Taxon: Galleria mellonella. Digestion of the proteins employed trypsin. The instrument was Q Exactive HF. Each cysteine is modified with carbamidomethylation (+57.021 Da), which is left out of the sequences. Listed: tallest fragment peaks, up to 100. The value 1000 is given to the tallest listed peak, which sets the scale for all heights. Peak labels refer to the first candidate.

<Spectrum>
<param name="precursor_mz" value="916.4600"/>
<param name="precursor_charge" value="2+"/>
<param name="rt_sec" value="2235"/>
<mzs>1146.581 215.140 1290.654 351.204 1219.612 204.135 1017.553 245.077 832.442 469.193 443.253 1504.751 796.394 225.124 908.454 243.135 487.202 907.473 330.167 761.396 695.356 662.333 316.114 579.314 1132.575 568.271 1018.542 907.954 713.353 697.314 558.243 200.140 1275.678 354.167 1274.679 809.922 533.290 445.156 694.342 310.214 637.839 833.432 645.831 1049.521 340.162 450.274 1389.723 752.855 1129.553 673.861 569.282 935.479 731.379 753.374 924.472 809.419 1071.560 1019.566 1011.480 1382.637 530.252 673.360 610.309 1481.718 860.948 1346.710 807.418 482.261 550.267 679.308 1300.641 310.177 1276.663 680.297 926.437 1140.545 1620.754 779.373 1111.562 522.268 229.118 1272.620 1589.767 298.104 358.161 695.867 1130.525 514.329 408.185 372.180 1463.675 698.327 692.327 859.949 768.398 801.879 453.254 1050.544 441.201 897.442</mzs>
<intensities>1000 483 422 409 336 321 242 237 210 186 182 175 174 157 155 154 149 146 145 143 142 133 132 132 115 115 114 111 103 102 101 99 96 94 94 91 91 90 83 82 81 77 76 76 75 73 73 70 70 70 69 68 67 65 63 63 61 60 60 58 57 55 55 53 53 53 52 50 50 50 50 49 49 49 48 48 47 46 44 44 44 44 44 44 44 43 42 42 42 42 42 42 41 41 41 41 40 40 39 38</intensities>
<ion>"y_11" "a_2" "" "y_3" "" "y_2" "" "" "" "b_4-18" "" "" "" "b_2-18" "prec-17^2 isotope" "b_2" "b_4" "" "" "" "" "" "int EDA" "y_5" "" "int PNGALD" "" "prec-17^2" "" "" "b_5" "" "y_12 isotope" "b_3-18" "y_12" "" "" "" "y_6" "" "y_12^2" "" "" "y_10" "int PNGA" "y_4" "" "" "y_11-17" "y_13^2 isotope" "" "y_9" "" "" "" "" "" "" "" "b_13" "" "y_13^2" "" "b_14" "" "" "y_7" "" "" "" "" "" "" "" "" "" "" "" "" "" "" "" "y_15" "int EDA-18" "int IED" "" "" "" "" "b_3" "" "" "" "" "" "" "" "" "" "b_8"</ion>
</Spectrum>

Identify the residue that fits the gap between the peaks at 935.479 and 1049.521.
Peak-to-peak difference 114.042; matches asparagine (N), residue mass 114.043.

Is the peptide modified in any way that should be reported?
No modification to report.

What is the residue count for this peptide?
It has 17 residues.

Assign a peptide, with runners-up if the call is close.
1) EIEDAKPNGALDEVFGK (secure)

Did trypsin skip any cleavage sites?
None were missed.

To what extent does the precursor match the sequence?
The calculated value is m/z 916.4573, and the resulting error is +3.0 ppm.

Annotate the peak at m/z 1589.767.
The signal at m/z 1589.767 is annotated y_15: the last 15 residues (EDAKPNGALDEVFGK), charge 1+.

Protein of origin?
27 kDa hemolymph protein (P83632), residues 75 to 91 (other genes whose proteins hold it: 1).